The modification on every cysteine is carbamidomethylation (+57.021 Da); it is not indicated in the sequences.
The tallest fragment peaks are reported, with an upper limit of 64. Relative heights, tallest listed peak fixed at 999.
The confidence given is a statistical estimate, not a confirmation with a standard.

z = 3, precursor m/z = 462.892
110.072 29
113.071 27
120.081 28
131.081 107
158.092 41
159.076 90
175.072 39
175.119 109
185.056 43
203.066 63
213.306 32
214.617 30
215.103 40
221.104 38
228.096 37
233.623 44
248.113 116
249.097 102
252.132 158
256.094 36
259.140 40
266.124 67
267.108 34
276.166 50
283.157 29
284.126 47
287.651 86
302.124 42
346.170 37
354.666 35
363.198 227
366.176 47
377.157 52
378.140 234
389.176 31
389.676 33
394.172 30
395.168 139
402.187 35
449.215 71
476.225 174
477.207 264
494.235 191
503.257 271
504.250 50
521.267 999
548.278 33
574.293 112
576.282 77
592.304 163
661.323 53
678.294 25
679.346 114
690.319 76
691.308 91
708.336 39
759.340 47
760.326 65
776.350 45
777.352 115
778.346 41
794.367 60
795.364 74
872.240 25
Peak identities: 175.119 is y1, 276.166 is y2, 363.198 is y3, 521.267 is y5, 592.304 is y6, 794.367 is y8, 266.124 is b2, 395.168 is b3, 494.235 is b4, 708.336 is b6, 354.666 is b6 2+, 795.364 is b7, 158.092 is y1-NH3, 259.140 is y2-NH3, 346.170 is y3-NH3, 503.257 is y5-H2O, 252.132 is y5-H2O 2+, 574.293 is y6-H2O, 287.651 is y6-H2O 2+, 661.323 is y7-H2O, 776.350 is y8-H2O, 248.113 is b2-H2O, 249.097 is b2-NH3, 377.157 is b3-H2O, 378.140 is b3-NH3, 476.225 is b4-H2O, 477.207 is b4-NH3, 576.282 is b5-NH3, 690.319 is b6-H2O, 691.308 is b6-NH3, 777.352 is b7-H2O, 389.176 is b7-H2O 2+, 389.676 is b7-NH3 2+, 131.081 is int SA-CO, 159.076 is int SA, 175.072 is int DS-CO, 185.056 is int DS-H2O, 203.066 is int DS, 215.103 is int VD, 267.108 is int HE, 366.176 is int HEV, 110.072 is imm. H
Interpretation: QHEVVDSAGTSTR
P(correct): 99%
Calculated monoisotopic mass: 1385.6535 Da; Matched intensity: 84%; Cleavages seen: 10 of 12; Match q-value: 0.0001; Source protein: Solute carrier family 23 member 1 (Slc23a1, Q9Z2J0); Taxon: Mus musculus; Neutral mass: 1385.654 Da; Stretches of unproven order: Q1-H2, G9-T10

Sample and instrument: Sample: Mus musculus. The sample: genotype: wild type; material: kidney; extract: integral membrane fraction (carbonate-extracted); time: adult. For digestion, trypsin was used.